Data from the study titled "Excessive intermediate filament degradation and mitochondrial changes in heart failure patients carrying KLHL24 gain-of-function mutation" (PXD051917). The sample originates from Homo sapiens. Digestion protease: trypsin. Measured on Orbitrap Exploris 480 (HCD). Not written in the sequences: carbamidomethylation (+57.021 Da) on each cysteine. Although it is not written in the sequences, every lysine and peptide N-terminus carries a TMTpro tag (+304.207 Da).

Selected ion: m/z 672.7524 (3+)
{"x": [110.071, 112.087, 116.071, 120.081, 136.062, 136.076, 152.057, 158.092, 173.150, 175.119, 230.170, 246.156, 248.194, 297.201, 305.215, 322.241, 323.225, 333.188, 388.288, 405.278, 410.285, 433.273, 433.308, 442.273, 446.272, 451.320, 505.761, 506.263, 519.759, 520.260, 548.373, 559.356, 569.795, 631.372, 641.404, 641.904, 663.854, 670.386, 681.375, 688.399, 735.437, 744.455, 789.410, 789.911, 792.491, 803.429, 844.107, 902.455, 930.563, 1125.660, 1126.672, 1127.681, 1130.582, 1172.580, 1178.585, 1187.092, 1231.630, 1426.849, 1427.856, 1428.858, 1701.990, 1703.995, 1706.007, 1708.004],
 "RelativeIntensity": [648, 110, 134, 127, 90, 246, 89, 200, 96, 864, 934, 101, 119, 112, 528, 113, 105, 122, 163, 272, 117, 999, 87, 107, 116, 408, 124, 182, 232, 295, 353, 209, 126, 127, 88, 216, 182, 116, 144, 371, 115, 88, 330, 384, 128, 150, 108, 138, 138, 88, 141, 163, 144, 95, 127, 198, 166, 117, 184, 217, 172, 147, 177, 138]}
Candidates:
- QPTIFQNKK (firm, 99%)
Modified residues: only the fixed ones; Chemical formula: C74[13C]21H157N17[15N]6O23; Calculated mass: 2015.2349 Da; Mass error: +0.2 ppm; Explained intensity: 20%; Bonds covered: 4 of 8; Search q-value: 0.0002; Observed mass: 2015.235 Da
Assigned peaks:
y1 451.320
y8++ 792.491
b1 433.273
b3 631.372
b4 744.455
y1-H2O 433.308
a1 405.278
immonium F 120.081
cleaved tag 305.215